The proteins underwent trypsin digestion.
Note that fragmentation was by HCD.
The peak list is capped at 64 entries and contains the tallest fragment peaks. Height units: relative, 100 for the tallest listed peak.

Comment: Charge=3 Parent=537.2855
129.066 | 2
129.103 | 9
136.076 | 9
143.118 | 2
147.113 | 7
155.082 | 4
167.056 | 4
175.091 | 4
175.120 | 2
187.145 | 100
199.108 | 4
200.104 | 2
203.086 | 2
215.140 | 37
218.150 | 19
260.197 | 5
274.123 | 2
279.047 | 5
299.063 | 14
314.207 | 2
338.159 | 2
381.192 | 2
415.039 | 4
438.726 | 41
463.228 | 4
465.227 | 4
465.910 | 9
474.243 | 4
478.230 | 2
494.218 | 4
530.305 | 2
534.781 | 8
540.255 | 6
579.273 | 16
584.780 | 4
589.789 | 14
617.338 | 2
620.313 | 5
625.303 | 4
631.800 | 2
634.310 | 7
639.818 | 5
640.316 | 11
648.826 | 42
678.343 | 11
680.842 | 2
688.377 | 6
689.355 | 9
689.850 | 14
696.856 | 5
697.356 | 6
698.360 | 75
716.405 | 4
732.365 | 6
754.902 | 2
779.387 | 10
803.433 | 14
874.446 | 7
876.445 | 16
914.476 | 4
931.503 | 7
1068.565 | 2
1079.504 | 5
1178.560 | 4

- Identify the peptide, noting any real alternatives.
  - TLVGGNHQSGIRGDAK, probability 99%

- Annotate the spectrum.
  129.103 [y1-H2O]; 147.113 [y1]; 187.145 [a2]; 215.140 [b2]; 218.150 [y2]; 314.207 [b3]; 438.726 [b9-H2O 2+]; 465.910 [y14 3+]; 534.781 [y10 2+]; 620.313 [y12 2+]; 639.818 [y13-H2O 2+]; 640.316 [y13-NH3 2+]; 648.826 [y13 2+]; 689.355 [y14-H2O 2+]; 689.850 [y14-NH3 2+]; 696.856 [b14 2+]; 697.356 [b14 2+ isotope]; 698.360 [y14 2+]; 716.405 [y7]; 732.365 [b15 2+]; 754.902 [y15 2+]; 803.433 [y8]; 876.445 [b9-H2O]; 914.476 [y9-NH3]; 931.503 [y9]; 1068.565 [y10]